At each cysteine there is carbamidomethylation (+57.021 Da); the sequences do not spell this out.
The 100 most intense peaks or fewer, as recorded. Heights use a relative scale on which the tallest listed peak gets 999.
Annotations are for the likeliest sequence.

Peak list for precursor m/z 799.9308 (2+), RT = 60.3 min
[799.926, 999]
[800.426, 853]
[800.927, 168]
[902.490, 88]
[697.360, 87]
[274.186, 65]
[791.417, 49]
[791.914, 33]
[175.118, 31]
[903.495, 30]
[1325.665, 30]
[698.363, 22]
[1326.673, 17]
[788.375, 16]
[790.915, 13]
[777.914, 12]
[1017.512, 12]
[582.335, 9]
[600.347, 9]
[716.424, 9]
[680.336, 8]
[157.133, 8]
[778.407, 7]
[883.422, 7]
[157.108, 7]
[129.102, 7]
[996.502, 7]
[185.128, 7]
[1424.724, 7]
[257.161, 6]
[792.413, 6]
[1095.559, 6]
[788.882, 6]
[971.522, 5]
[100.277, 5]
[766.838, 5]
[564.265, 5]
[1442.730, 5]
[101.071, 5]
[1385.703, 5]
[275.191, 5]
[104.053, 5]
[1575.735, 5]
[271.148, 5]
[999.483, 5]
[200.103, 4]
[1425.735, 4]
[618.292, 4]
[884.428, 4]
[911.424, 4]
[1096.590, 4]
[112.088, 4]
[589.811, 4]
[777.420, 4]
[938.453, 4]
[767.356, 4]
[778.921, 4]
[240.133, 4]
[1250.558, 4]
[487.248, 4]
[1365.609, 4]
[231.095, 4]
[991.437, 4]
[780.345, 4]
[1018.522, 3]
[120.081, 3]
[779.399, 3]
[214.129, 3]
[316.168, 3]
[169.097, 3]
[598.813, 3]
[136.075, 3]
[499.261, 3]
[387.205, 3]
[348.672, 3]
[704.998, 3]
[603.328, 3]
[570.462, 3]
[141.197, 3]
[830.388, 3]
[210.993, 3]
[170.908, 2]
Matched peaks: y1 175.118, y2 274.186, y6 716.424, y8 902.490, y9 1017.512, y13 1385.703, y14 1442.730, b2 214.129, b3 271.148, b6 582.335, b7 697.360, b9 883.422, b10 996.502, b11 1095.559, b12++ 598.813, b13 1325.665, b14 1424.724, y1-H2O 157.108, y2-NH3 257.161, y4-NH3 487.248, b7-NH3 680.336, b12-H2O++ 589.811, p-H2O++ 790.915, p-NH3++ 791.417, p++ 799.926, TE internal 231.095, imm. R-NH3 112.088, y2 iso1 275.191, b7 iso1 698.363, p-NH3++ iso1 791.914, p-NH3++ iso2 792.413, p++ iso1 800.426, p++ iso2 800.927, b9 iso1 884.428, y8 iso1 903.495, y9 iso1 1018.522, b13 iso1 1326.673, b14 iso1 1425.735
Top candidate: RGGPITN[Deamidated]GELVTEVR
Conf.: high
Other contenders: none close
Mods: deamidation on N7; Calculated monoisotopic mass: 1597.8424 Da; Matched intensity: 93%; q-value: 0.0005; Observed mass: 1597.847 Da

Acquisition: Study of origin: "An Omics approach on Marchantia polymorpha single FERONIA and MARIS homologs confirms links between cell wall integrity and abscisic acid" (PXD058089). The sample analysed here came from Marchantia polymorpha. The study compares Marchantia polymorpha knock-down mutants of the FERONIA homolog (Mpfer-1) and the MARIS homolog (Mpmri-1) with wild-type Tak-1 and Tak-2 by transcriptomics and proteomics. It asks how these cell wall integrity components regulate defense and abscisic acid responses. The sample: run type: fraction series; material: thallus with rhizoids; pooled conditions: Tak-1, Tak-2, Mpfer-1, Mpmri-1; extract: strong cation exchange fractionation; fraction: SCX fraction 8. The proteins had been digested by trypsin. The instrument in this experiment was Q Exactive Plus; ions were fragmented by HCD.